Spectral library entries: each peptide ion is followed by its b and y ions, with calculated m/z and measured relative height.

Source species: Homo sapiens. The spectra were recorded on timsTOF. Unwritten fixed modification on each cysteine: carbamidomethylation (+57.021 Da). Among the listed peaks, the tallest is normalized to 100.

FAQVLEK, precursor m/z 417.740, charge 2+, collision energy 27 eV
{688.37, 36%}[b_6] {687.40, 100%}[y_6] {616.37, 63%}[y_5] {488.31, 59%}[y_4] {389.24, 55%}[y_3] {347.17, 52%}[b_3] {276.16, 57%}[y_2] {219.11, 66%}[b_2]

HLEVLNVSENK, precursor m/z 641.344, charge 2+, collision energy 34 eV
{1144.62, 39%}[y_10] {1135.57, 43%}[b_10] {1031.54, 59%}[y_9] {1021.53, 25%}[b_9] {902.49, 63%}[y_8] {892.49, 47%}[b_8] {805.46, 40%}[b_7] {803.43, 53%}[y_7]
{706.39, 58%}[b_6] {690.34, 29%}[y_6] {592.35, 67%}[b_5] {576.30, 28%}[y_5] {479.26, 100%}[b_4] {477.23, 63%}[y_4] {390.20, 59%}[y_3] {380.19, 21%}[b_3]
{261.16, 35%}[y_2] {251.15, 47%}[b_2]

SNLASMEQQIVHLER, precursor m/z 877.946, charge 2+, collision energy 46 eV
{1151.62, 47%}[y_9] {1022.57, 92%}[y_8] {894.52, 74%}[y_7] {861.38, 66%}[b_8] {653.37, 100%}[y_5] {554.30, 98%}[y_4] {417.25, 52%}[y_3] {386.20, 48%}[b_4]